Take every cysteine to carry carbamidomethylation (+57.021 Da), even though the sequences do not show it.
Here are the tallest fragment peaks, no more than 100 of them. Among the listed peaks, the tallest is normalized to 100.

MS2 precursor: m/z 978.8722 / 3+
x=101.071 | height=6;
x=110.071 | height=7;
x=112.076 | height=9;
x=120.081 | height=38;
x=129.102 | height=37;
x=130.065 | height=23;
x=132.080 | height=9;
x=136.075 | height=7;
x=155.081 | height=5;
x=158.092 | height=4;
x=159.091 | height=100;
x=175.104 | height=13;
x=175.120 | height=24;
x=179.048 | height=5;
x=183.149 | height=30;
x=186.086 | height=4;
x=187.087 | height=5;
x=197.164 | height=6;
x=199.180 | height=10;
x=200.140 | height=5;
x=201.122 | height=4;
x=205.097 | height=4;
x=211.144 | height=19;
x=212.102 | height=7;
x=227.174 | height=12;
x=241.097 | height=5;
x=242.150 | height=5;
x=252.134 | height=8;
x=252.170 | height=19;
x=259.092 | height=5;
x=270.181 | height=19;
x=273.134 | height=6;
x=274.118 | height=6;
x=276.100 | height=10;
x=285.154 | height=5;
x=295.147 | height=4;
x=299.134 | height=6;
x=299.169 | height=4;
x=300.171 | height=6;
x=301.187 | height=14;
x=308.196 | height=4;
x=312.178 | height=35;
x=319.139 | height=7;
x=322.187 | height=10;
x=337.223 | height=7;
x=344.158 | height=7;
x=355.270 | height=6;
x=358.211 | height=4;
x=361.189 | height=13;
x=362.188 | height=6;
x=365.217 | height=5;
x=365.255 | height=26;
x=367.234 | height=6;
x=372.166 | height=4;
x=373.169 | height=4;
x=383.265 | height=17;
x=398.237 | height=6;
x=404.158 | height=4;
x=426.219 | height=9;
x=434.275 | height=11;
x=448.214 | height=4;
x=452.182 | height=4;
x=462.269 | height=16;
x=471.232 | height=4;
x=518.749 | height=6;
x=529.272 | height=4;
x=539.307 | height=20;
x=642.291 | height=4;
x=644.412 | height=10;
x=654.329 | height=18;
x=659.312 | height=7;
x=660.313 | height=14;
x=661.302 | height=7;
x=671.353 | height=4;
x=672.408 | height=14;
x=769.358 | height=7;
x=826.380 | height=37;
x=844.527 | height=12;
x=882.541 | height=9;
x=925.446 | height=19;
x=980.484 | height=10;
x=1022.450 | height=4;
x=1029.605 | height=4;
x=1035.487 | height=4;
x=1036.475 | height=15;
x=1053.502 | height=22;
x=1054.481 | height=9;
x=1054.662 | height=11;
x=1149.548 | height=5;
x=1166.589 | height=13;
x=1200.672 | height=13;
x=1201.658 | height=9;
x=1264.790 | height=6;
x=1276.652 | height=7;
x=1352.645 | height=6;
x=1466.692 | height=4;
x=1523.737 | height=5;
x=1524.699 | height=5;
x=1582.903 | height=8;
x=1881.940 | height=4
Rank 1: [+27.9949]-LKLPPGPIPIPIFGNWLQVGDDLNHR
Posterior probability: 0.85
Alternative assignments: none
Matched intensity: 60%
Backbone bonds with an ion: 17 of 25
Fragment matches: 159.091 -> Imm-W, 120.081 -> Imm-F, 826.380 -> y7, 312.178 -> y2, 183.149 -> internal-LP-CO, 365.255 -> b3-H2O, 175.120 -> y1, 1053.502 -> y9, 539.307 -> y4, 252.170 -> b2-H2O, 270.181 -> b2, 925.446 -> y8, 211.144 -> internal-LP, 654.329 -> y5, 383.265 -> b3, 462.269 -> internal-PPGPI, 1036.475 -> y9-NH3, 1166.589 -> y10, 844.527 -> b8, 1054.662 -> b10, 426.219 -> y3, 252.134 -> internal-PPG, 319.139 -> internal-FGN, 110.071 -> Imm-H, 769.358 -> y6, 1264.790 -> b12, 518.749 -> y9-NH3++, 355.270 -> a3, 300.171 -> internal-WL, 101.071 -> Imm-Q, 398.237 -> internal-LQVG, 155.081 -> internal-PG, 285.154 -> internal-QVG, 1523.737 -> y13, 365.217 -> internal-LPPG, 1149.548 -> y10-NH3, 242.150 -> internal-LQ, 1466.692 -> y12, 205.097 -> y3-NH3++, 358.211 -> internal-PIF, 308.196 -> internal-LPP, 529.272 -> internal-PIFGN, 1035.487 -> y9-H2O, 158.092 -> y1-NH3, 295.147 -> y2-NH3, 471.232 -> internal-GNWL

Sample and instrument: Proteins were cut into peptides with trypsin. Data were collected on Q Exactive.